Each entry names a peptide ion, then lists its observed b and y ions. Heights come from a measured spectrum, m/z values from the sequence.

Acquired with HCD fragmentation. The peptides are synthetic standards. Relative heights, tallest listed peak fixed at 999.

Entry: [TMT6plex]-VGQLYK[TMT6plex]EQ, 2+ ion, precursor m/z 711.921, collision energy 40
147.08 60 y1
276.12 10 y2
329.24 759 b1
386.26 490 b2
514.32 999 b3
574.37 130 b6^2
627.40 500 b4
633.38 370 y3
638.89 130 b7^2
790.47 250 b5
796.44 290 y4
909.52 130 y5
1037.58 40 y6
1094.60 220 y7

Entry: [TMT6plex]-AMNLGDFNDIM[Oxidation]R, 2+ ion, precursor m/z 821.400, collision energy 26
175.12 220 y1
301.21 280 b1
322.15 30 y2
432.25 210 b2
435.24 619 y3
546.29 220 b3
659.37 240 b4
664.31 30 y5
811.38 569 y6
831.42 999 b6
978.49 70 b7
983.43 160 y8
1092.53 70 b8
1096.51 70 y9
1207.56 869 b9
1210.55 90 y10
1320.65 170 b10
1341.59 140 y11

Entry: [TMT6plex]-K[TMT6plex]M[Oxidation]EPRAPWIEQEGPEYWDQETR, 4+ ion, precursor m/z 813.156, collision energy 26
175.12 80 y1
276.17 160 y2
294.22 10 b1^2
405.21 70 y3
417.69 40 y6^2
432.26 80 b3^2
490.95 40 b8^3
499.22 70 y7^2
528.64 100 b9^3
533.27 230 y4
571.66 360 b10^3
594.35 20 b6^2
612.27 639 y9^2
614.34 589 b11^3
640.78 350 y10^2
648.29 350 y5
657.36 999 b12^3
676.36 889 b13^3
705.30 60 y11^2
708.72 50 b14^3
735.92 80 b8^2
751.73 490 b15^3
769.33 40 y12^2
806.08 220 b16^3
834.37 539 y6
856.98 350 b10^2
863.51 30 b3
868.11 40 b17^3
906.45 90 b18^3
921.01 200 b11^2
949.14 20 b19^3
985.53 370 b12^2
992.15 20 b20^3
997.44 250 y7
1014.04 400 b13^2
1025.84 20 b21^3
1126.48 60 y8
1127.09 80 b15^2
1194.06 10 y19^2
1208.62 40 b16^2
1223.53 150 y9
1280.55 170 y10
1409.60 50 y11

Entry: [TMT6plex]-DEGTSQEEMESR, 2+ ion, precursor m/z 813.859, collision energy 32
175.12 350 y1
262.15 999 y2
345.20 519 b1
391.19 30 y3
474.24 430 b2
522.23 400 y4
531.26 110 b3
632.31 240 b4
651.28 320 y5
719.34 170 b5
780.32 80 y6
847.40 250 b6
908.38 80 y7
976.44 460 b7
995.41 160 y8
1096.46 90 y9
1105.48 669 b8
1153.48 500 y10
1236.53 220 b9
1282.52 500 y11
1365.57 679 b10

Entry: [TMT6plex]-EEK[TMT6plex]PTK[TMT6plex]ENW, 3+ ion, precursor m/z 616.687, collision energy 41
205.10 85 y1
319.14 49 y2
359.21 804 b1
423.26 451 b3^2
471.79 61 b4^2
488.26 999 b2
522.31 134 b5^2
680.90 244 y7^2
700.94 24 b6^2
745.42 695 y8^2
805.44 219 y4
822.48 37 b8^2
906.49 146 y5
942.57 24 b4
1003.54 950 y6
1043.61 37 b5

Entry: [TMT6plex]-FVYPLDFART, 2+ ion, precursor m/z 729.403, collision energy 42
276.17 60 y2
347.20 60 y3
377.24 999 b1
410.22 10 y7^2
476.31 899 b2
494.27 999 y4
609.30 80 y5
639.37 979 b3
669.87 20 b9^2
722.38 40 y6
736.42 40 b4
819.44 250 y7
849.51 60 b5
964.53 490 b6
982.50 150 y8
1081.57 130 y9
1111.60 30 b7

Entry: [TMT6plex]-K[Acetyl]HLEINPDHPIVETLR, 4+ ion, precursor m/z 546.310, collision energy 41
175.12 290 y1
269.17 539 b2^2
288.20 50 y2
325.71 250 b3^2
389.25 240 y3
390.23 699 b4^2
400.28 519 b1
414.25 90 y7^2
446.78 140 b5^2
482.78 50 y8^2
503.80 260 b6^2
518.29 240 y4
537.33 999 b2
540.30 40 y9^2
552.32 40 b7^2
588.82 80 y10^2
609.84 110 b8^2
617.36 779 y5
650.42 170 b3
678.37 30 b9^2
730.45 370 y6
779.46 350 b4
827.50 959 y7
892.55 80 b5
964.56 150 y8
1006.59 110 b6
1176.64 60 y10
1218.67 40 b8

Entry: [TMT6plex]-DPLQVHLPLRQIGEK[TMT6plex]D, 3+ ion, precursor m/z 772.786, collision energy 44
345.20 999 b1
442.25 120 b2
460.26 110 b6^2
491.30 90 y2
555.33 260 b3
620.35 30 y3
642.88 70 y9^2
677.37 150 y4
683.39 569 b4
699.42 40 y10^2
699.92 30 b10^2
767.95 40 y11^2
782.46 280 b5
790.45 60 y5
817.48 30 y12^2
918.51 50 y6
919.52 90 b6
986.58 80 y15^2
1032.60 40 b7
1284.75 50 y9